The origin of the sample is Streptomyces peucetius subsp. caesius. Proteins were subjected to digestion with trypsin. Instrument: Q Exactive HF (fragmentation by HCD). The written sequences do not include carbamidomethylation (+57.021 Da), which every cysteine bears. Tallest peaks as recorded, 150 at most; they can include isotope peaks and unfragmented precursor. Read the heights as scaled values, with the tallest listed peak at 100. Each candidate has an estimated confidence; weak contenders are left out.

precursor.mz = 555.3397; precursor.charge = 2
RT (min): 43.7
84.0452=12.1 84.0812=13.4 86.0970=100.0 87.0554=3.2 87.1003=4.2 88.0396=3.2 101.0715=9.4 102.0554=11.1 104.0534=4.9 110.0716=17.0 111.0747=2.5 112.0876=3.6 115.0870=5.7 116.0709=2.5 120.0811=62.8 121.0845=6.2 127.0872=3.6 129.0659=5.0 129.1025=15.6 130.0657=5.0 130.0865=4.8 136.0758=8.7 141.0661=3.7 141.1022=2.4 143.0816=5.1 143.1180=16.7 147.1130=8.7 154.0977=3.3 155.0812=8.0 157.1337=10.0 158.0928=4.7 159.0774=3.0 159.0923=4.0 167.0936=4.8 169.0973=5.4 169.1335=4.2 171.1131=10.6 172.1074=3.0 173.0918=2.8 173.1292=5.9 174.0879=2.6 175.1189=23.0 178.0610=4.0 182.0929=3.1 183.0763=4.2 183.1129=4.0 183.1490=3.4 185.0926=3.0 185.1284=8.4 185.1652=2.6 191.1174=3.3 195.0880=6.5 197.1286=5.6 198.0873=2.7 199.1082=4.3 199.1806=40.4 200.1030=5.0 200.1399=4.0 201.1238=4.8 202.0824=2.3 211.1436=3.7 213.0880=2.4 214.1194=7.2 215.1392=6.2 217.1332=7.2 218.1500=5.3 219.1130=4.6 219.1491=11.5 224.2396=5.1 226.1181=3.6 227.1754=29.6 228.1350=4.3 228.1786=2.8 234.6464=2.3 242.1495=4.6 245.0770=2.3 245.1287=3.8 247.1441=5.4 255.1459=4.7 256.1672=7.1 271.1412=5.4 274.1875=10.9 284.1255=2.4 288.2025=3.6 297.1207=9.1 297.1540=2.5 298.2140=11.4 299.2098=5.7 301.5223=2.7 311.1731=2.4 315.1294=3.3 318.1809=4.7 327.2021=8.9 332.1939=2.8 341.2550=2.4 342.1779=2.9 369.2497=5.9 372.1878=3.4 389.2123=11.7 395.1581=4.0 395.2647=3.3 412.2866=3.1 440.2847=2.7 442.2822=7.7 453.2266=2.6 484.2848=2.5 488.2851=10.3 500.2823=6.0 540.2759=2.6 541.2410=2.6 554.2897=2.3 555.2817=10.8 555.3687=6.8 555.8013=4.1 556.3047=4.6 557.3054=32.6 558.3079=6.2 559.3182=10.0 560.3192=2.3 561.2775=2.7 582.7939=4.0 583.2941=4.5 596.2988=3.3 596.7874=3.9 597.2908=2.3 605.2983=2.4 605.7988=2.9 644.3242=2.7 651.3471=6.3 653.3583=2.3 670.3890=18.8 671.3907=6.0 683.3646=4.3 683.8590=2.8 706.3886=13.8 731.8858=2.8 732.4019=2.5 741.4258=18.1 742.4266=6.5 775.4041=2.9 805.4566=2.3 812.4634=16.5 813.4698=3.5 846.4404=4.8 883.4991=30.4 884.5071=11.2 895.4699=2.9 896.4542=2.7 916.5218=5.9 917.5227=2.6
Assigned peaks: 84.05 Imm-E-H2O | 86.10 Imm-L/I | 87.10 Imm-L/I M+1 | 102.06 Imm-E | 112.09 Imm-R-NH3 | 158.09 y1-NH3 | 175.12 y1 | 199.18 a2 | 214.12 int(AAA) | 227.18 b2 | 228.18 b2 M+1 | 242.15 int(ALG) | 256.17 int(LAA) | 274.19 y2 | 284.13 int(GPE) | 298.21 b3 | 327.20 int(LAAA) | 341.26 a4 | 369.25 b4 | 440.28 b5 | 500.28 y4 | 540.28 y5-NH3 | 557.31 y5 | 558.31 y5 M+1 | 653.36 y6-NH3 | 670.39 y6 | 671.39 y6 M+1 | 741.43 y7 | 742.43 y7 M+1 | 812.46 y8 | 813.47 y8 M+1 | 883.50 y9 | 884.51 y9 M+1
Best hit: LLAAALGPEVR (prob. 0.99)
Theoretical neutral mass: 1108.6604 Da | Explained intensity: 41% | Backbone bonds with an ion: 8 of 10 | Neutral mass: 1108.665 Da